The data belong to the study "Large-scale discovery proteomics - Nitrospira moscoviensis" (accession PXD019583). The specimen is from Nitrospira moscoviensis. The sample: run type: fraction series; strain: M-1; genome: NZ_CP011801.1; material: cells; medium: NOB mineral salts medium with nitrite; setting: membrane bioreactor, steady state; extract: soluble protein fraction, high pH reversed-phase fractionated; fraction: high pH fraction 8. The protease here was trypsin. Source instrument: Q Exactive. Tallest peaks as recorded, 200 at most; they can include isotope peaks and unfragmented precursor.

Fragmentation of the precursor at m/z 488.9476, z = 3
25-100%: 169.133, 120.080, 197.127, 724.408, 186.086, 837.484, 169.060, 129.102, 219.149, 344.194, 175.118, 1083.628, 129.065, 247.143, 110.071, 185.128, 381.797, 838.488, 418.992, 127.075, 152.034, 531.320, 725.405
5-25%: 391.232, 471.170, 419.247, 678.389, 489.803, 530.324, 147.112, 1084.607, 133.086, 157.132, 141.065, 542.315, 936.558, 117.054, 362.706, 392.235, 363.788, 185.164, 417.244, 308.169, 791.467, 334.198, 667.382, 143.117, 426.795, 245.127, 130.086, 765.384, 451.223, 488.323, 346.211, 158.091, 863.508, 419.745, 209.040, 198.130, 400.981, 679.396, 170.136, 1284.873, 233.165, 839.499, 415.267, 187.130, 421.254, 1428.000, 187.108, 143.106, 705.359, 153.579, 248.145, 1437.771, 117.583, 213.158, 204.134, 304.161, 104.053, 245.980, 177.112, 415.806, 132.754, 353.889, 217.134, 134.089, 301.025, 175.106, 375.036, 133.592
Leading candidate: GQPVFVLGHLLER, 99%
Elemental formula: C68H109N19O17; Protein: Uncharacterized protein (NITMOv2_2093, A0A0K2GC31); Taxon: Nitrospira moscoviensis; Observed mass: 1463.821 Da
Fragment ions:
110.07  Imm-H
120.08  Imm-F
158.09  a2
169.06  b2-NH3
175.12  y1
186.09  b2
304.16  y2
308.17  int. LGH
334.20  y5++
344.19  int. PVF
346.21  int. VFV
362.71  y6++
417.24  y3
419.25  y7++
419.75  y7++ 13C
421.25  int. LGHL
530.32  y4
542.32  y9++
667.38  y5
724.41  y6
725.41  y6 13C
837.48  y7
838.49  y7 13C
839.50  y7 13C2
936.56  y8
1083.63  y9